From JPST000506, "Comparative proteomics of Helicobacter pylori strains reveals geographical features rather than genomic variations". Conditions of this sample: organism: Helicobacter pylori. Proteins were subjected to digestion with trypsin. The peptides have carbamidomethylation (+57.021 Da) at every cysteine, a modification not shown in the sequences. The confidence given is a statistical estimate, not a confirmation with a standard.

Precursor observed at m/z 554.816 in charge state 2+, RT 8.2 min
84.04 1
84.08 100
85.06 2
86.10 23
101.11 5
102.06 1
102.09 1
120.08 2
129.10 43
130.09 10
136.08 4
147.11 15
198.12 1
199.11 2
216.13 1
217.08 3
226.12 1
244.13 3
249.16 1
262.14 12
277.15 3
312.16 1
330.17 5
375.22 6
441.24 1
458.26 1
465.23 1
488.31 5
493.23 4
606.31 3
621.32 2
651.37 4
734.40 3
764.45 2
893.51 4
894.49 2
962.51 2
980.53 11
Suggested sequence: KSELYLLDK (prob. 0.99)
Modified residues: none; Share of listed intensity explained: 95%; Bond coverage: 8 of 8
Annotation: 84.04 = Imm-E-H2O | 84.08 = Imm-K-NH3 | 86.10 = Imm-L/I | 101.11 = a1 | 102.06 = Imm-E | 129.10 = y1-H2O | 130.09 = y1-NH3 | 136.08 = Imm-Y | 147.11 = y1 | 198.12 = b2-H2O | 199.11 = b2-NH3 | 216.13 = b2 | 217.08 = int. SE | 244.13 = y2-H2O | 249.16 = int. LY-CO | 262.14 = y2 | 277.15 = int. LY | 330.17 = int. SEL | 375.22 = y3 | 441.24 = b4-NH3 | 458.26 = b4 | 488.31 = y4 | 493.23 = int. SELY | 621.32 = b5 | 651.37 = y5 | 734.40 = b6 | 764.45 = y6 | 893.51 = y7 | 962.51 = b8 | 980.53 = y8